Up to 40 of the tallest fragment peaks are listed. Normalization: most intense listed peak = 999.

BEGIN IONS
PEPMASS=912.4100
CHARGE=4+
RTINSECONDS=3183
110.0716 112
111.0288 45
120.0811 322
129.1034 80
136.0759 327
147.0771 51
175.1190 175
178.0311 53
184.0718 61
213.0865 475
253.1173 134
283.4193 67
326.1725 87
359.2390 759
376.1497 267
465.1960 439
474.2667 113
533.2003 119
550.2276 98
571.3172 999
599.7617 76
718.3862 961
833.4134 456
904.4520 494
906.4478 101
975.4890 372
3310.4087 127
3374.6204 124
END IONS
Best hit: SSNNFNYGAYHSLEAIYHEMDN(deam)IAADFPDLAR (30%) / SSNNFN(deam)YGAYHSLEAIYHEMDNIAADFPDLAR (30%) / SSNN(deam)FNYGAYHSLEAIYHEMDNIAADFPDLAR (15%) / SSN(deam)NFNYGAYHSLEAIYHEMDNIAADFPDLAR (10%)
Organism: Homo sapiens
Neutral mass: 3645.611 Da
Peak annotations under the best match: 571.3172 [y5], 718.3862 [y6], 359.2390 [y3], 904.4520 [y8], 213.0865 [int(PD)], 833.4134 [y7], 975.4890 [y9], 136.0759 [imm. Y], 120.0811 [imm. F], 175.1190 [y1], 533.2003 [b5-NH3], 474.2667 [y4], 110.0716 [imm. H], 550.2276 [b5], 326.1725 [int(PDL)], 147.0771 [a2]

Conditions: The sample analysed here came from Homo sapiens. Digestion protease: trypsin. Fragmented using HCD.